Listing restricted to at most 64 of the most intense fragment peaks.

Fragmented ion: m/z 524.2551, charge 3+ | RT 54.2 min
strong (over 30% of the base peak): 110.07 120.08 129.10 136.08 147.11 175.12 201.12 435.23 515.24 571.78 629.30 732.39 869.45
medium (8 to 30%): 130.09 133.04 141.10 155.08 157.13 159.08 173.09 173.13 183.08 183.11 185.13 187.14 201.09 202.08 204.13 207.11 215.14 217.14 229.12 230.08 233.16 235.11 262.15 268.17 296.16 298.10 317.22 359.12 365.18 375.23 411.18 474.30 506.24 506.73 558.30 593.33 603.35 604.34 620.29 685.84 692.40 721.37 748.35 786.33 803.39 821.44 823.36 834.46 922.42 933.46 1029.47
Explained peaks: 175.12: y1 +R, 262.15: y2 +S, 375.23: y3 +L, 474.30: y4 +V, 603.35: y5 +E, 732.39: y6 +E, 869.45: y7 +H, 435.23: y7++, 1029.47: y8 +C[+57.0215], 515.24: y8++, 571.78: y9++ +L, 629.30: y10++ +N[+0.9840], 685.84: y11++ +L, 721.37: y12++ +A, 201.09: b2 +EA, 506.24: y8-H2O++, 506.73: y8-NH3++, 620.29: y10-H2O++, 183.08: b2-H2O, 296.16: b3-H2O, 411.18: b4-H2O, 173.09: a2, 157.13: int(AL-CO), 173.13: int(LS-CO), 183.11: int(LS-H2O), 185.13: int(AL), 201.12: int(LS), 229.12: int(LN[+0.9840]), 110.07: imm(H), 133.04: imm(C(cam))
Likeliest peptide: EALN[+0.9840]LC[+57.0215]HEEVLSR
Confidence: almost certain
Modified residues: deamidation on N4 and carbamidomethylation on C6
Intensity explained: 53%
Bonds covered: 12 of 12
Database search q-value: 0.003

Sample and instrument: Proteolysis was carried out with trypsin. Instrument: Q Exactive HF-X; fragmentation: HCD.